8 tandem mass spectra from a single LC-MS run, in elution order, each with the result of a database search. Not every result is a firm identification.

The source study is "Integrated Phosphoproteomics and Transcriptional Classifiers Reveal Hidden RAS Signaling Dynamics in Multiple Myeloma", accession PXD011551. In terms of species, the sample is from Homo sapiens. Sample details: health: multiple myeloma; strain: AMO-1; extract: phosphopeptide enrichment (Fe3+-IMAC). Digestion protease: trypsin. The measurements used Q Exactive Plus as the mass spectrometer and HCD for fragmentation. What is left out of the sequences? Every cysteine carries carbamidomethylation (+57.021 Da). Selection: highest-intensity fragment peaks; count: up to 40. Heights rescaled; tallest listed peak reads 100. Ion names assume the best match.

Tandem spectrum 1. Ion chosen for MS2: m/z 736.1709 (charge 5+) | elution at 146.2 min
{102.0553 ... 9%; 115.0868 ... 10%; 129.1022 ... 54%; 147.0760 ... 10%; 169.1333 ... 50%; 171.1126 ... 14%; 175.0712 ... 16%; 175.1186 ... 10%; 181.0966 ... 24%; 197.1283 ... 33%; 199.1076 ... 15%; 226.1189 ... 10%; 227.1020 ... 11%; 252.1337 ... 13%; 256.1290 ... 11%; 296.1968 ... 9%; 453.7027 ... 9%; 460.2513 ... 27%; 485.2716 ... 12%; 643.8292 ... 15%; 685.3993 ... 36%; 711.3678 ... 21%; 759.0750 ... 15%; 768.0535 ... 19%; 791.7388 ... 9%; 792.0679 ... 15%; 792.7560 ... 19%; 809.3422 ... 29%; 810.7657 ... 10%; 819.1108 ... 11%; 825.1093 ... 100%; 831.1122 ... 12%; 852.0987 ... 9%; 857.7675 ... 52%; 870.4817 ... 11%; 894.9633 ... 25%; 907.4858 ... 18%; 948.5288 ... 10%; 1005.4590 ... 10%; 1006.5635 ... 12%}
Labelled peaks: 175.1186 (y1 +R), 460.2513 (y4 +PTS), 685.3993 (y6 +PK), 768.0535 (y20³⁺), 791.7388 (y21³⁺ +A), 857.7675 (y23³⁺ +PT), 175.0712 (b2 +SS), 809.3422 (b7), 453.7027 (b8²⁺ +P), 1005.4590 (b9 +V), 256.1290 (b3-H2O), 485.2716 (b5-H3PO4), 711.3678 (b7-H3PO4), 907.4858 (b9-H3PO4), 1006.5635 (b10-H3PO4), 147.0760 (a2), 296.1968 (internal PVV), 102.0553 (immonium E), 792.0679 (y21³⁺ isotope)
Suggested sequence: SSVKT(ph)PEPVVPTAPELRPSTSTDRPVT(ph)PKPTSR as its M+2 isotope
Confidence: 30%
Alternatives: SSVKT(ph)PEPVVPTAPELRPS(ph)TSTDRPVTPKPTSR as its M+2 isotope - 10%; SSVKT(ph)PEPVVPTAPELRPSTS(ph)TDRPVTPKPTSR as its M+2 isotope - 10%; SSVKT(ph)PEPVVPT(ph)APELRPSTSTDRPVTPKPTSR as its M+2 isotope - 10%
The peaks do not settle the modification site.
Neutral mass: 3675.818 Da (M+2 peak)

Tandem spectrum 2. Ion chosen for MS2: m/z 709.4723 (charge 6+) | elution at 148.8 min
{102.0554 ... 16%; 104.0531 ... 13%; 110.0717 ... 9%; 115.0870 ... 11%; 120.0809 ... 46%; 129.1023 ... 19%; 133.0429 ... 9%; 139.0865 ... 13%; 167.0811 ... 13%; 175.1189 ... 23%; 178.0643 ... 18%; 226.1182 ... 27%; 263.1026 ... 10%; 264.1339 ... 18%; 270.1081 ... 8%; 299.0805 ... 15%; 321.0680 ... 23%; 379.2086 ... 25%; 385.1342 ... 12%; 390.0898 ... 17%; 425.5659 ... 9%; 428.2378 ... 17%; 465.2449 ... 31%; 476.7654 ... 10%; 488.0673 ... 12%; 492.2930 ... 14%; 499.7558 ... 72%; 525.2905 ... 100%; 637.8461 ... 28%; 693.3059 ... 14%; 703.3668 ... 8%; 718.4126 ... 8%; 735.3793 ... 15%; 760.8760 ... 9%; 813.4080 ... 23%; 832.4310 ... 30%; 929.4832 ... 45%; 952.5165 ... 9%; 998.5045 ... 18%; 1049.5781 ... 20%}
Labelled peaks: 175.1189 (y1 +R), 718.4126 (y6), 428.2378 (y7²⁺ +H), 952.5165 (y8 +P), 476.7654 (y8²⁺), 1049.5781 (y9 +P), 525.2905 (y9²⁺), 637.8461 (y11²⁺ +PQ), 425.5659 (y11³⁺), 703.3668 (y12²⁺ +M), 760.8760 (y13²⁺ +D), 813.4080 (b9), 226.1182 (internal APG), 270.1081 (internal PGD), 385.1342 (internal PGDD), 102.0554 (immonium E), 104.0531 (immonium M), 110.0717 (immonium H), 120.0809 (immonium F)
Suggested sequence: GSGEKPVSAPGDDTES(ph)LHS(ph)QGEEEFDMPQPPHGHVLHR as its M+1 isotope
Confidence: 20%
Alternatives: GSGEKPVSAPGDDT(ph)ESLHS(ph)QGEEEFDMPQPPHGHVLHR as its M+1 isotope - 15%; GSGEKPVSAPGDDT(ph)ES(ph)LHSQGEEEFDMPQPPHGHVLHR as its M+1 isotope - 10%
The peaks do not settle the modification site.
Neutral mass: 4250.790 Da (M+1 peak)

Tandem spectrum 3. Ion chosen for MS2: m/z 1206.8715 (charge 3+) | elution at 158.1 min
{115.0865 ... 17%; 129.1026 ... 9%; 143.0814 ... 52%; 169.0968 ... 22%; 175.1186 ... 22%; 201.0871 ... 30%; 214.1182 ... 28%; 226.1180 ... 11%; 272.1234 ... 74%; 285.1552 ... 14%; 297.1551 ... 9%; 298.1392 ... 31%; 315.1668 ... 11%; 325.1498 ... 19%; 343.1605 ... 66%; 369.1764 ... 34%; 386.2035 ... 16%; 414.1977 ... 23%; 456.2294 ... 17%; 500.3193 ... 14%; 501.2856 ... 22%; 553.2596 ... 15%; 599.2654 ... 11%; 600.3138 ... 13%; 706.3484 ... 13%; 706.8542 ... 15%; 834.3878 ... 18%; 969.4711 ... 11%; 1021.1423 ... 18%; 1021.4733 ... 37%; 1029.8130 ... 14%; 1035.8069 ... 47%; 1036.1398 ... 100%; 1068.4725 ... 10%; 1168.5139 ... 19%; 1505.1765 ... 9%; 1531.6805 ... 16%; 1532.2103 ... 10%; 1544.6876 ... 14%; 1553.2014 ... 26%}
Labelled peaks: 175.1186 (y1 +R), 599.2654 (y4 +TS(ph)R), 143.0814 (b2 +AA), 272.1234 (b3 +E), 343.1605 (b4 +A), 414.1977 (b5 +A), 501.2856 (y4-H3PO4), 600.3138 (y11-H3PO4²⁺), 706.3484 (y13-H3PO4²⁺), 969.4711 (y18-H3PO4²⁺), 1544.6876 (y28-H2O²⁺), 325.1498 (b4-H2O), 115.0865 (a2), 315.1668 (a4), 386.2035 (a5), 169.0968 (internal AP), 201.0871 (internal AE), 297.1551 (internal QAP), 369.1764 (internal EAAP), 553.2596 (internal PPTQE), 706.8542 (y13-H3PO4²⁺ isotope)
Suggested sequence: AAEAAPPTQEAQGETEPTEQAPDALEQAADTS(ph)RR as its M+2 isotope
Confidence: 35%
Alternatives: AAEAAPPTQEAQGETEPTEQAPDALEQAADT(ph)SRR as its M+2 isotope - 35%; AAEAAPPTQ(deam)EAQGETEPTEQAPDALEQAADT(ph)SRR as its M+1 isotope - 10%; AAEAAPPTQEAQ(deam)GETEPTEQAPDALEQAADT(ph)SRR as its M+1 isotope - 5%
Neutral mass: 3617.593 Da (M+2 peak)

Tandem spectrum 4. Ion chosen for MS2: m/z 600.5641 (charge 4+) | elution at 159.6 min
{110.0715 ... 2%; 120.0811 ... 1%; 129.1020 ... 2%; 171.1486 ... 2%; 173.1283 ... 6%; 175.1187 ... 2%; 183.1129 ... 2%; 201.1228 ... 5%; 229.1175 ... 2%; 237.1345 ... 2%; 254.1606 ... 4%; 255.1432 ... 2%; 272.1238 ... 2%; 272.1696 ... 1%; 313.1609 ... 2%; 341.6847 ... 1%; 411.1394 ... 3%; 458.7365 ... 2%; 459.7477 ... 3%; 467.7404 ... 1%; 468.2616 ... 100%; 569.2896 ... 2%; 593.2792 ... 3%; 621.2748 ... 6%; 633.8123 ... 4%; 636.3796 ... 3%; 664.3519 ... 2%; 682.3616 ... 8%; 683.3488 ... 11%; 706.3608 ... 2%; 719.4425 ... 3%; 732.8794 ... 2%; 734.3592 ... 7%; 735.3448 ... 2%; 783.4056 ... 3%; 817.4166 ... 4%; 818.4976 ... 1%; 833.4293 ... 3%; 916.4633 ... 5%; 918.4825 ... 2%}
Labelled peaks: 175.1187 (y1 +R), 272.1696 (y2 +P), 682.3616 (y6), 341.6847 (y6²⁺), 468.2616 (y8²⁺ +PR), 569.2896 (y10²⁺ +SD), 633.8123 (y11²⁺ +E), 683.3488 (y12²⁺ +V), 732.8794 (y13²⁺ +V), 783.4056 (y14²⁺ +T), 411.1394 (b3 +SRS(ph)), 621.2748 (b5 +PL), 734.3592 (b6 +L), 833.4293 (b7 +V), 467.7404 (b8²⁺ +T), 254.1606 (y2-H2O), 255.1432 (y2-NH3), 918.4825 (y8-NH3), 459.7477 (y8-NH3²⁺), 313.1609 (b3-H3PO4), 636.3796 (b6-H3PO4), 916.4633 (b8-H2O), 458.7365 (b8-H2O²⁺), 593.2792 (a5), 706.3608 (a6), 173.1283 (internal VT-CO), 183.1129 (internal VT-H2O), 201.1228 (internal VT), 229.1175 (internal VE), 664.3519 (internal PRPQGQ)
Suggested sequence: SRS(ph)PLLVTVVESDPRPQGQPR as its M+1 isotope
Confidence: 85%
Alternatives: S(ph)RSPLLVTVVESDPRPQGQPR as its M+1 isotope - 15%
The peaks do not settle the modification site.
Elemental formula: C99H169N32O35P; Neutral mass: 2398.227 Da (M+1 peak)

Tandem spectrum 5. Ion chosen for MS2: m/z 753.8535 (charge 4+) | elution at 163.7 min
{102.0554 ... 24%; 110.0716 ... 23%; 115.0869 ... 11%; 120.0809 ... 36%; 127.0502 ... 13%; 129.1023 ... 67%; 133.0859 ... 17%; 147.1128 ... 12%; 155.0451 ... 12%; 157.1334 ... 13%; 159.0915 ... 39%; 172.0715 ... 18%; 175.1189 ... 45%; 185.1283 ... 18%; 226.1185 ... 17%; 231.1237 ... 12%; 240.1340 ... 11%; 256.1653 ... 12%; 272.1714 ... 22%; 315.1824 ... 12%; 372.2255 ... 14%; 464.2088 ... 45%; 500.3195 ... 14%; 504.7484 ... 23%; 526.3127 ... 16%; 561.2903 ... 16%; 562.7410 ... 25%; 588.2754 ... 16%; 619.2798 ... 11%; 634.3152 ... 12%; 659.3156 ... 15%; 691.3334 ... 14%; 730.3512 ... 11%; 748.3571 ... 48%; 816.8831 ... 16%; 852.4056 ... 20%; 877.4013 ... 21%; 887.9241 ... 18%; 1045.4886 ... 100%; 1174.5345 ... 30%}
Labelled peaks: 175.1189 (y1 +R), 464.2088 (y4 +SSD), 634.3152 (y6 +GL), 691.3334 (y7 +G), 748.3571 (y8 +G), 877.4013 (y9 +E), 1045.4886 (y11 +PA), 1174.5345 (y12 +E), 816.8831 (y16²⁺), 852.4056 (y17²⁺ +A), 887.9241 (y18²⁺ +A), 526.3127 (b4), 562.7410 (b9²⁺), 619.2798 (b10²⁺ +L), 730.3512 (y8-H2O), 157.1334 (internal LA-CO), 172.0715 (internal GGG), 185.1283 (internal LA), 256.1653 (internal LAA), 315.1824 (internal WK), 102.0554 (immonium E), 110.0716 (immonium H), 120.0809 (immonium F), 159.0915 (immonium W)
Suggested sequence: KHLFS(ph)STENLAAGSWKEPAEGGGLSSDR as its M+1 isotope
Confidence: 35%
Alternatives: KHLFSS(ph)TENLAAGSWKEPAEGGGLSSDR as its M+1 isotope - 30%; KHLFSST(ph)ENLAAGSWKEPAEGGGLSSDR as its M+1 isotope - 20%
The peaks do not settle the modification site.
Neutral mass: 3011.385 Da (M+1 peak)

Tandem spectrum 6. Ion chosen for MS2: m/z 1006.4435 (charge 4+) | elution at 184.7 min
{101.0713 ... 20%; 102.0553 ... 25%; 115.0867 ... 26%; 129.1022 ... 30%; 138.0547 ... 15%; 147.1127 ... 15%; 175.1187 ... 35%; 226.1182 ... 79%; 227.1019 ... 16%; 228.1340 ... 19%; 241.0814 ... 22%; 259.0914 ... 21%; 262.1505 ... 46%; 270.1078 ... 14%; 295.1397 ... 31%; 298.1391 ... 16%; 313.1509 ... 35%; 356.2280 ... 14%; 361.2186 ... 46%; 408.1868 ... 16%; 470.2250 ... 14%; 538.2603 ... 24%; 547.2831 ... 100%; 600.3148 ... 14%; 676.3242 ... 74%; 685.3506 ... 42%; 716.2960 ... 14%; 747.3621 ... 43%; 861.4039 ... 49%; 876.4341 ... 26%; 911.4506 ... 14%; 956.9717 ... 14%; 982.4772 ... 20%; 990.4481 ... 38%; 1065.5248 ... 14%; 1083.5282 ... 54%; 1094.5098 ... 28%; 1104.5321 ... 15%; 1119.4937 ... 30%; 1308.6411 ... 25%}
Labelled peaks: 175.1187 (y1 +R), 262.1505 (y2 +S), 361.2186 (y3 +V), 547.2831 (y5 +GE), 676.3242 (y6 +E), 747.3621 (y7 +A), 861.4039 (y8 +N), 990.4481 (y9 +E), 1119.4937 (y10 +E), 356.2280 (b3 +NKI), 685.3506 (b6 +EEA), 911.4506 (b8 +PE), 982.4772 (b9 +A), 1083.5282 (b10 +T), 1308.6411 (b12 +PQ), 226.1182 (b2-NH3), 1065.5248 (b10-H2O), 227.1019 (internal PE), 241.0814 (internal EE-H2O), 259.0914 (internal EE), 295.1397 (internal QPS-H2O), 298.1391 (internal EAP), 313.1509 (internal QPS), 538.2603 (internal PQPSQ), 101.0713 (immonium Q), 102.0553 (immonium E)
Suggested sequence: NKIEEAPEATPQPSQPGPSS(ph)PISLS(ph)AEEENAEGEVSR as its M+1 isotope
Confidence: 20%
Alternatives: NKIEEAPEATPQPS(ph)QPGPSS(ph)PISLSAEEENAEGEVSR as its M+1 isotope - 15%; NKIEEAPEATPQPSQPGPSS(ph)PIS(ph)LSAEEENAEGEVSR as its M+1 isotope - 10%; NKIEEAPEATPQPSQPGPS(ph)S(ph)PISLSAEEENAEGEVSR as its M+1 isotope - 10%
The peaks do not settle the modification site.
Neutral mass: 4021.745 Da (M+1 peak)

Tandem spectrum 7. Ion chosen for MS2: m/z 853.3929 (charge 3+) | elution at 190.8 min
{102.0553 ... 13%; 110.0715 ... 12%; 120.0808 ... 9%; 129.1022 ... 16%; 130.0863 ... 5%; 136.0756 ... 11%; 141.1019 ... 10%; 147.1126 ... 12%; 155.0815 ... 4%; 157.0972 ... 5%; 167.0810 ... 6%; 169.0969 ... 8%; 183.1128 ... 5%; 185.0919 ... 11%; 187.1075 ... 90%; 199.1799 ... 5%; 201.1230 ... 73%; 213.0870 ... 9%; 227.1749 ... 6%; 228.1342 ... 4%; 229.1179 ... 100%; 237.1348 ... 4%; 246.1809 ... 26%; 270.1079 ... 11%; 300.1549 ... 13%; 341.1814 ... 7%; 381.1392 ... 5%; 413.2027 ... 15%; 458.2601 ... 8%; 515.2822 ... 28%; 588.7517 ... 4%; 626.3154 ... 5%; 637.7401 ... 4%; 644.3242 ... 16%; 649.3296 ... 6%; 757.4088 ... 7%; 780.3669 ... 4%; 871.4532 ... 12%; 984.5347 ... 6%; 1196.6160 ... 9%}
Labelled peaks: 147.1126 (y1 +K), 246.1809 (y2 +V), 458.2601 (y4 +PD), 515.2822 (y5 +G), 644.3242 (y6 +E), 757.4088 (y7 +I), 871.4532 (y8 +N), 984.5347 (y9 +I), 1196.6160 (y11 +PD), 229.1179 (b2 +VE), 300.1549 (b3 +A), 129.1022 (y1-H2O), 130.0863 (y1-NH3), 626.3154 (y6-H2O), 201.1230 (a2), 141.1019 (internal AP-CO), 155.0815 (internal GP), 157.0972 (internal PS-CO), 167.0810 (internal PS-H2O), 169.0969 (internal AP), 185.0919 (internal PS), 213.0870 (internal PD), 228.1342 (internal IN), 237.1348 (internal VH), 270.1079 (internal GPD), 413.2027 (internal PSLD), 649.3296 (internal PSLDVH), 102.0553 (immonium E), 110.0715 (immonium H)
Suggested sequence: VEAPSLDVHMDS(ph)PDINIEGPDVK as its M+1 isotope
Confidence: 90%
Alternatives: VEAPS(ph)LDVHMDSPDINIEGPDVK as its M+1 isotope - 10%
The peaks do not settle the modification site.
Elemental formula: C106H170N27O42PS; Neutral mass: 2557.157 Da (M+1 peak)

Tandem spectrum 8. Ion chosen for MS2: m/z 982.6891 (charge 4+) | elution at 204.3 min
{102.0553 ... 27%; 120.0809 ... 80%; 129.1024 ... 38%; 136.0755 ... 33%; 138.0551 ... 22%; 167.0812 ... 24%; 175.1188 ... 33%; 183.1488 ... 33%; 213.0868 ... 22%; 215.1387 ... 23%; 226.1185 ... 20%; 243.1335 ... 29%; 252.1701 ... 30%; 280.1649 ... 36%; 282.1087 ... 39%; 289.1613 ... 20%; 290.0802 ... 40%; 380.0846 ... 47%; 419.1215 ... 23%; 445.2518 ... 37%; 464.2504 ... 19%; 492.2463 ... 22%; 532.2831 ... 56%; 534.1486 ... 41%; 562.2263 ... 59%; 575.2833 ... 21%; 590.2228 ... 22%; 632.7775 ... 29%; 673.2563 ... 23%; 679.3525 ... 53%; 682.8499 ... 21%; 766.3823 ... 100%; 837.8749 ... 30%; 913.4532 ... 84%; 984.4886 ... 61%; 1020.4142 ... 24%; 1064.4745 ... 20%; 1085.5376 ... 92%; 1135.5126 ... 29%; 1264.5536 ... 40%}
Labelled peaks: 175.1188 (y1 +R), 289.1613 (y2 +N), 445.2518 (y4 +GV), 532.2831 (y5 +S), 679.3525 (y6 +F), 766.3823 (y7 +S), 913.4532 (y8 +F), 984.4886 (y9 +A), 1085.5376 (y10 +T), 837.8749 (y15²⁺), 243.1335 (b2 +IE), 1064.4745 (b9), 1135.5126 (b10 +A), 1264.5536 (b11 +E), 632.7775 (b11²⁺), 1020.4142 (b17²⁺), 682.8499 (y13-H3PO4²⁺), 215.1387 (a2), 213.0868 (internal PD), 290.0802 (internal EC), 380.0846 (internal PDS(ph)), 419.1215 (internal ECE), 534.1486 (internal CEED), 590.2228 (internal PDS(ph)PI), 102.0553 (immonium E), 120.0809 (immonium F)
Suggested sequence: IENDQQHQAAELECEEDVIPDS(ph)PITAFSFSGVNR as its M+2 isotope
Confidence: 90%
Elemental formula: C163H250N45O64PS; Neutral mass: 3926.727 Da (M+2 peak)